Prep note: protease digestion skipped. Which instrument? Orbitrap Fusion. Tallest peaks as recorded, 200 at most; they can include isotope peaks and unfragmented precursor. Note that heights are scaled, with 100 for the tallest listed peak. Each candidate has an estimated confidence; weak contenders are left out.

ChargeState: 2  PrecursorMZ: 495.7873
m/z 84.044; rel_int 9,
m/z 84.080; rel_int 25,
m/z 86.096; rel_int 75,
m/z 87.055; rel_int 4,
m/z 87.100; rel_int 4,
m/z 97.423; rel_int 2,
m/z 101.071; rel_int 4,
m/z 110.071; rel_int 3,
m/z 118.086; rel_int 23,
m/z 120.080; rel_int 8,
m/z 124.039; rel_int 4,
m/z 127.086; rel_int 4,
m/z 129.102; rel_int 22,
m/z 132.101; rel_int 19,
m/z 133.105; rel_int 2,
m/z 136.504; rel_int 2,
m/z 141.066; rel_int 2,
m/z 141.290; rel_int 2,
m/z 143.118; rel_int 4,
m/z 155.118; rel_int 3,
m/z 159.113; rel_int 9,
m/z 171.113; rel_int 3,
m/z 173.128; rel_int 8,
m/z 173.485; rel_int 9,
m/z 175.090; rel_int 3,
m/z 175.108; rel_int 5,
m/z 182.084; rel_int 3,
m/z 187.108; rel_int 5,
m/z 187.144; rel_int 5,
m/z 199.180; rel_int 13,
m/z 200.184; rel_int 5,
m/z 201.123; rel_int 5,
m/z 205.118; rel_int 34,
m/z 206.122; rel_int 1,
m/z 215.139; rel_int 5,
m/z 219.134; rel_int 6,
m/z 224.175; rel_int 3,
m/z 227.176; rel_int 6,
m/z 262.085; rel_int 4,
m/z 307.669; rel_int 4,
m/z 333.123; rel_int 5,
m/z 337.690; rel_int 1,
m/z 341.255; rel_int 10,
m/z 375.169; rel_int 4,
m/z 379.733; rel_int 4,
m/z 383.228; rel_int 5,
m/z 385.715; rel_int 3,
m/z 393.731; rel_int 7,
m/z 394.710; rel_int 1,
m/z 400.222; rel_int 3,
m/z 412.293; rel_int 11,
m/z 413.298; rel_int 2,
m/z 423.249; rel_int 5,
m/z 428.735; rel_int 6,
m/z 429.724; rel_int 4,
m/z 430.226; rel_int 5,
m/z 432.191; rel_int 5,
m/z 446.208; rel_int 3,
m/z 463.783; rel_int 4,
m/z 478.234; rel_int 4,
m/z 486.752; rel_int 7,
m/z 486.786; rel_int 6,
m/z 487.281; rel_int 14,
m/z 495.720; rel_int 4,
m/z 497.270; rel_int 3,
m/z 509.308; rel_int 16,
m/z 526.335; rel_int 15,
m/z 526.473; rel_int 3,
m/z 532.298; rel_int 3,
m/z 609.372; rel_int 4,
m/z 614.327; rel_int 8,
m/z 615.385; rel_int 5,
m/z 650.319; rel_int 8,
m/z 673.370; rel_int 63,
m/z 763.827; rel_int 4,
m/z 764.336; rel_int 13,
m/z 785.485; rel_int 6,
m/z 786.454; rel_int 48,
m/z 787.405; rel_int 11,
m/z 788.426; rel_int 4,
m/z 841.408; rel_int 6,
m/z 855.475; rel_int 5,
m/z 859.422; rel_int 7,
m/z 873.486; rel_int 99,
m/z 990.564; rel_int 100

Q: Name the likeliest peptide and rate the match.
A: KLVANM[Oxidation]LSV (confidence 99%)

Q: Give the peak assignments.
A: parent at 990.564, b8 at 873.486, Imm-L/I at 86.096, b6 at 673.370, b7 at 786.454, y2 at 205.118, Imm-K-NH3 at 84.080, y1 at 118.086, b5-NH3 at 509.308, b5 at 526.335, b4 at 412.293, b3 at 341.255, internal LS-CO at 173.128, y6 at 650.319, b7++ at 393.731, b8-NH3++ at 428.735, parent-H2O++ at 486.786, y2-H2O at 187.108, internal LS at 201.123, internal VANM[Oxidation] at 432.191, internal ANM[Oxidation] at 333.123, b8-H2O at 855.475, internal VA-CO at 143.118, internal NM[Oxidation]L at 375.169, Imm-N at 87.055, Imm-L/I 13C at 87.100, internal NM[Oxidation] at 262.085, b6-CH4SO at 609.372, b2-H2O at 224.175, internal ANM[Oxidation]L at 446.208, internal VA at 171.113, b4 13C at 413.298, y2 13C at 206.122